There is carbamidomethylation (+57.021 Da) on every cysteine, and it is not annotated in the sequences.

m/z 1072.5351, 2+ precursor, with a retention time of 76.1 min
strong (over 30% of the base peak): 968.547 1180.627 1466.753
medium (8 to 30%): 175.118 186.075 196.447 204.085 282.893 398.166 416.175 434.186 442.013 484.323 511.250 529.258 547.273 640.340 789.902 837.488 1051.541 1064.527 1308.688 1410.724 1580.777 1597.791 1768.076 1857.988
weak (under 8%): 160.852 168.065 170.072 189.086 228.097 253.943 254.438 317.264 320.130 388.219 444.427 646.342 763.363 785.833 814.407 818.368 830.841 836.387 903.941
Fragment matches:
y_1: 175.118
b_2: 189.086
b_5-H2O: 416.175
b_5: 434.186
y_4: 484.323
b_6-H2O: 529.258
b_6: 547.273
b_9-H2O: 818.368
y_9: 968.547
y_11: 1180.627
y_12: 1308.688
y_14: 1466.753
y_15-NH3: 1580.777
y_15: 1597.791
Rank 1: STSSAIMGTQPDPSATQPIVR (prob. 90%)
Mods: none
Monoisotopic mass: 2143.0579 Da
Mass error: -1.1 ppm
Matched intensity: 57%
Bond coverage: 9 of 20
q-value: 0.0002
Species: Sparus aurata

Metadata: Material from Sparus aurata was analysed. Sample details: material: skin mucus; treatment: hypoxia. Digestion: trypsin. Acquired on Q Exactive.